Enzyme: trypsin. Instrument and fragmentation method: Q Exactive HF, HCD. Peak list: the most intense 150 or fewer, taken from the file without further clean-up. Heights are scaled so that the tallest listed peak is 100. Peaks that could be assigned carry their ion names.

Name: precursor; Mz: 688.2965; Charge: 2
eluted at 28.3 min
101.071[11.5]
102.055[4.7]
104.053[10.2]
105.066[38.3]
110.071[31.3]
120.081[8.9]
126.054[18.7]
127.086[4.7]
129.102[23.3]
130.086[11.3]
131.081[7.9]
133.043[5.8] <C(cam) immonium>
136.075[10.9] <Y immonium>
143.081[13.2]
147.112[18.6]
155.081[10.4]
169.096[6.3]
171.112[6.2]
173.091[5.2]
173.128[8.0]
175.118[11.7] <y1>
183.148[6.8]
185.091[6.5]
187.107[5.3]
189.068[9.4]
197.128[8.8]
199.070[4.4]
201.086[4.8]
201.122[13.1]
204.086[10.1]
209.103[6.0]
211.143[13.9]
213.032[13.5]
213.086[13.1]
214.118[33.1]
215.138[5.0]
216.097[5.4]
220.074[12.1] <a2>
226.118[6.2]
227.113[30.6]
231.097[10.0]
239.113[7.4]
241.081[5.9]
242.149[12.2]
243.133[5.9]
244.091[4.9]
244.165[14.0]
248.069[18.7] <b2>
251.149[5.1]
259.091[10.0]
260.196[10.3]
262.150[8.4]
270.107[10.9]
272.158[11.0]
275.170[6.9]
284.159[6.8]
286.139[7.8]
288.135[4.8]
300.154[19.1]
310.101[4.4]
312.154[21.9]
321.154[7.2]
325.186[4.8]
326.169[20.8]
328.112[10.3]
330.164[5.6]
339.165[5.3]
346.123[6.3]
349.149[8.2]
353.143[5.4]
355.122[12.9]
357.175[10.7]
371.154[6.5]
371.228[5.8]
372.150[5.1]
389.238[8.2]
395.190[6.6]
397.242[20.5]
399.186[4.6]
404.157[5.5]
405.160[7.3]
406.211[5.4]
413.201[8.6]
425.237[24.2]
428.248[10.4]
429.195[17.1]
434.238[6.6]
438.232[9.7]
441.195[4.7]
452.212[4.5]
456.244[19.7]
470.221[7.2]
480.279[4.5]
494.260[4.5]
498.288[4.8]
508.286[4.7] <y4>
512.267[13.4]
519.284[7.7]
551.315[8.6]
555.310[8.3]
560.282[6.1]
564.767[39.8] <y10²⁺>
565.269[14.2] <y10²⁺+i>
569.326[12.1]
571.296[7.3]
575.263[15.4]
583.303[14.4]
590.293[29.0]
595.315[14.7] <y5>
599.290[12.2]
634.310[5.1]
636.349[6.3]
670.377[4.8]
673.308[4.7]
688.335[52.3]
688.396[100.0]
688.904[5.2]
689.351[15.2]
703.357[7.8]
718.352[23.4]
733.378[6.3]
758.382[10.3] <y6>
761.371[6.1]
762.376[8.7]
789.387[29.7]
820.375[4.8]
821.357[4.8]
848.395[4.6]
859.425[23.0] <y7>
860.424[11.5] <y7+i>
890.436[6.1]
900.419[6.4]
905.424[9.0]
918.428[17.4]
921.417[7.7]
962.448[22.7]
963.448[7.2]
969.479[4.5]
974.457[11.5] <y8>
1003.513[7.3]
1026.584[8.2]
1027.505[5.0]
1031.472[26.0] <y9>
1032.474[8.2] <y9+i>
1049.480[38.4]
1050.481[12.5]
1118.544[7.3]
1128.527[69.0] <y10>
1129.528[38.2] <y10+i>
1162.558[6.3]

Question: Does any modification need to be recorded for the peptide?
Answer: Yes: carbamidomethylation on C2.

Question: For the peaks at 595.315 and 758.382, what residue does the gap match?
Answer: The residue matching the gap of 163.067 is tyrosine (Y), residue mass 163.063.

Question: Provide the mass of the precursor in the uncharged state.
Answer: The calculation (m/z − 1.00728) × 2 returns 1374.578 Da.

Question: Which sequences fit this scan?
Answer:
  SC(+57.02)PGDTYSVYAR (high)